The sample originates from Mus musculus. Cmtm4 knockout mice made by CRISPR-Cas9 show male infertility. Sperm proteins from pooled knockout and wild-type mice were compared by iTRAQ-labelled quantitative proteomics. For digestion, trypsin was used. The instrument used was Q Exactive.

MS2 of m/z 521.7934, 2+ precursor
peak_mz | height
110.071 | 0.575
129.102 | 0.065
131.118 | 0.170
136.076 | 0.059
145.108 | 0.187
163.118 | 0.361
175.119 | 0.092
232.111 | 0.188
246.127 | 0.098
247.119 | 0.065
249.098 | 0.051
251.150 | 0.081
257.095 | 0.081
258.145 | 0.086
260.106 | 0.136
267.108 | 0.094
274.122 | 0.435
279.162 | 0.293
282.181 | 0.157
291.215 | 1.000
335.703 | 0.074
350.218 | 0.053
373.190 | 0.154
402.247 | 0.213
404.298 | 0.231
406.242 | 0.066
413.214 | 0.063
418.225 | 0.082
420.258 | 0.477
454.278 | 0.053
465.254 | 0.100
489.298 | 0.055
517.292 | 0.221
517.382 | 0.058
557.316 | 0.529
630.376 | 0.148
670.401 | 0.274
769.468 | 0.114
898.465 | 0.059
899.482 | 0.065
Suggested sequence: LC[+57.0215]VLHEK[+144.1021]
How sure: 0.99
PTMs: carbamidomethylation on C2 and an iTRAQ 4-plex tag on K7; Formula: C43[13C]3H79N12[15N]O12S; Calculated mass: 1041.5763 Da; Mass error: -3.9 ppm; Bonds covered: 6 of 6; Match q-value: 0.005; Order not shown by the fragments: none
Explained peaks:
291.215	y1
110.071	H immonium
557.316	y3
420.258	y2
274.122	b2
670.401	y4
402.247	y2-18
232.111	internal-C[+57.0215]V-28
145.108	tag ion
373.190	b3
260.106	internal-C[+57.0215]V
769.468	y5
465.254	y6^2
246.127	a2
267.108	internal-HE
251.150	internal-LH
335.703	y4^2
350.218	internal-VLH
249.098	internal-HE-18